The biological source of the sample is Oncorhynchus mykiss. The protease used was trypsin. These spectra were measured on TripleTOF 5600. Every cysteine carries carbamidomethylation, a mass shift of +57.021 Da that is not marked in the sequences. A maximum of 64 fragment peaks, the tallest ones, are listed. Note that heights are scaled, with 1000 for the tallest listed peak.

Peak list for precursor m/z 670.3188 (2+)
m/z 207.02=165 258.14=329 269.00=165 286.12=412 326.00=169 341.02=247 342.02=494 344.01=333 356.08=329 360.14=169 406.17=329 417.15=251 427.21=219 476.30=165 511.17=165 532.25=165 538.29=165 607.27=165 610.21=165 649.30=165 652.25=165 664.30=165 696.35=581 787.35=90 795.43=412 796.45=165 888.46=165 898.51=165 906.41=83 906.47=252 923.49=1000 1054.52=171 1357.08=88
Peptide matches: {"GNNMQVGTYVEK": "highly likely"}
Modifications: none
Formula: C56H90N16O20S
Calculated monoisotopic mass: 1338.6238 Da
Mass error: -0.6 ppm
Explained intensity: 45%
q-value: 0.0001
Taxon: Oncorhynchus mykiss
Measured neutral mass: 1338.623 Da
Stretches of unproven order: G1-N3, G7-T8, Y9-K12
Marked peaks:
m/z 207.02=165(?) 258.14=329(y2-H2O) 269.00=165(?) 286.12=412(b3) 326.00=169(?) 341.02=247(?) 342.02=494(?) 344.01=333(?) 356.08=329(?) 360.14=169(internal NNM) 406.17=329(?) 417.15=251(b4) 427.21=219(?) 476.30=165(?) 511.17=165(?) 532.25=165(?) 538.29=165(y4) 607.27=165(?) 610.21=165(?) 649.30=165(?) 652.25=165(?) 664.30=165(?) 696.35=581(y6) 787.35=90(?) 795.43=412(y7) 796.45=165(?) 888.46=165(?) 898.51=165(?) 906.41=83(?) 906.47=252(y8-NH3) 923.49=1000(y8) 1054.52=171(y9) 1357.08=88(?)